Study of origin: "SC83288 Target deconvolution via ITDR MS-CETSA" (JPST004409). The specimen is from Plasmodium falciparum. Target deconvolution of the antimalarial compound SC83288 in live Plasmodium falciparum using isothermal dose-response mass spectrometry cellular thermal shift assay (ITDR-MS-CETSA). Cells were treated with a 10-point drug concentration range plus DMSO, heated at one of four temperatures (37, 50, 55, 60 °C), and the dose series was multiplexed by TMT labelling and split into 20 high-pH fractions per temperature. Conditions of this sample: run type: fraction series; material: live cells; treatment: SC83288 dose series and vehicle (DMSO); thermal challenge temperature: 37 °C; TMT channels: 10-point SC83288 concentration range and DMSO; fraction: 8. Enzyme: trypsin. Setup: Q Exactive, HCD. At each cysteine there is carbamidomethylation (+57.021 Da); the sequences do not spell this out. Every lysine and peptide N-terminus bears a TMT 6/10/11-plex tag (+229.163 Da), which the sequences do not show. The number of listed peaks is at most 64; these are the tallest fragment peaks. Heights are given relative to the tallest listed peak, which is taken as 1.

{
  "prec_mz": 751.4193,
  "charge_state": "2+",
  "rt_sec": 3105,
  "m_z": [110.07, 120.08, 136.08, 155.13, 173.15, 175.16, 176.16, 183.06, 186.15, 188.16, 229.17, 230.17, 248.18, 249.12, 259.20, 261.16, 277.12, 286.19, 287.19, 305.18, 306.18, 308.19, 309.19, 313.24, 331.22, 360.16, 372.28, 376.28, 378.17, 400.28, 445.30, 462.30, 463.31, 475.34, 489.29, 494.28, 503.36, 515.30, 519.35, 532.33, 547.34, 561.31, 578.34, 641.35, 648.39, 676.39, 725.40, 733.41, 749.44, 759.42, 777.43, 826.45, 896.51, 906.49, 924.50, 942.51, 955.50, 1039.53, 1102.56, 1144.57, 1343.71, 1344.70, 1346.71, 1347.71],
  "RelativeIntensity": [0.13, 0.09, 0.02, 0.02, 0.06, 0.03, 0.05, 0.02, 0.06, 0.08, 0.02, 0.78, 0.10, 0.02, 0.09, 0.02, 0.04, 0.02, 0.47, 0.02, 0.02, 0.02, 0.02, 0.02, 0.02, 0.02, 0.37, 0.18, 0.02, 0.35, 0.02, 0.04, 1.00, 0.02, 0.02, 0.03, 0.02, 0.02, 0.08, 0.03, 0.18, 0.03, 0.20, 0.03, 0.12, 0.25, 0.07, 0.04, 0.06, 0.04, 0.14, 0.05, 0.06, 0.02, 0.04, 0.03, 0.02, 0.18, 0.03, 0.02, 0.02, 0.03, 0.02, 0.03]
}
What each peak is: 376.28 [y1], 463.31 [y2], 578.34 [y3], 725.40 [y4], 826.45 [y5], 955.50 [y6], 1102.56 [y7], 287.19 [b1], 400.28 [b2], 547.34 [b3], 676.39 [b4], 777.43 [b5], 924.50 [b6], 1039.53 [b7], 445.30 [y2-H2O], 561.31 [y3-NH3], 759.42 [b5-H2O], 906.49 [b6-H2O], 259.20 [a1], 372.28 [a2], 519.35 [a3], 648.39 [a4], 749.44 [a5], 896.51 [a6], 249.12 [int(TF)], 261.16 [int(IF)], 277.12 [int(FE)], 360.16 [int(FET-H2O)], 378.17 [int(FET)], 120.08 [imm F], 230.17 [tag ion]
Putative peptide: GIFETFN[Deamidated]SK
Estimated confidence: very strong, 99%
Runners-up: none close
PTMs: deamidation on N7
Mass error: +0.7 ppm
Bond coverage: 8 of 8
Source protein: T-complex protein 1 subunit epsilon (PF3D7_0320300, O97282)
Residues: 500-508
Observed mass: 1500.824 Da